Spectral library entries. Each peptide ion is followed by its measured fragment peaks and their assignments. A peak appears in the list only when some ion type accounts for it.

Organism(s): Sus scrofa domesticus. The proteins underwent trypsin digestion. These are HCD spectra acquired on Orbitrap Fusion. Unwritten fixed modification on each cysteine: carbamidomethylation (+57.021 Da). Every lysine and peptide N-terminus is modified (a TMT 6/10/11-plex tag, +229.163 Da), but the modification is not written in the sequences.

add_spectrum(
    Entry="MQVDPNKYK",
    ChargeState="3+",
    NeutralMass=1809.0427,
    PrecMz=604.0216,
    mz=[1107.693,703.364,588.338,560.344,554.350,539.339,489.270,376.276,361.211,333.216,230.170,136.076],
    intensity=[53,740,76,58,983,102,175,374,148,92,999,90],
    label=["y5","b4","b3","a3","y5^2+","y2","b2","y1","b1","a1","tag ion","Y immonium"]
)
Posterior probability: 0.99

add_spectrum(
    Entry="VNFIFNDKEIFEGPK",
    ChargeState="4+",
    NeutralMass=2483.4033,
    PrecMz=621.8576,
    mz=[1079.571,891.497,850.502,839.982,817.965,806.460,783.440,718.918,716.377,703.433,675.439,659.392,641.381,590.350,587.334,562.351,530.350,487.307,473.328,443.281,376.276,329.238,277.118,249.123,237.168,230.170,120.081],
    intensity=[70,93,97,112,71,235,657,138,129,504,96,240,97,999,71,359,619,99,612,444,882,136,77,75,352,719,845],
    label=["b7","y11^2+","b5","b10^2+","y10^2+","y5","b9^2+","b8^2+","NDKE internal","b4","a4","y4","y4-18","b3","NDK internal","a3","y3","KE internal","y2","b2","y1","b1","FE internal","FE-28 internal","y2^2+","tag ion","F immonium"]
)
Posterior probability: 0.99

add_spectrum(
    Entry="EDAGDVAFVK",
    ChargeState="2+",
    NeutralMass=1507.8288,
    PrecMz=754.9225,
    mz=[1133.566,1035.604,1034.497,964.565,887.429,816.393,792.516,745.912,717.324,693.448,622.412,602.297,545.276,475.344,474.239,376.275,359.212,331.217,230.170],
    intensity=[102,140,231,75,320,247,223,69,747,158,197,63,83,176,472,567,202,168,999],
    label=["b9","y8","b8","y7","b7","b6","y5","parent-18^2+","b5","y4","y3","b4","b3","y2","b2","y1","b1","a1","tag ion"]
)
Posterior probability: 0.99

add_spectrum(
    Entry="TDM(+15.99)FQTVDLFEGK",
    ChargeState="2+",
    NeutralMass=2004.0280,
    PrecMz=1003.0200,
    mz=[1119.550,971.019,822.491,709.407,562.339,446.244,433.297,376.275,230.170,120.081],
    intensity=[99,593,156,84,102,215,183,420,999,120],
    label=["b8-64","parent-64^2+","y5","y4","y3","b2","y2","y1","tag ion","F immonium"]
)
Posterior probability: 0.99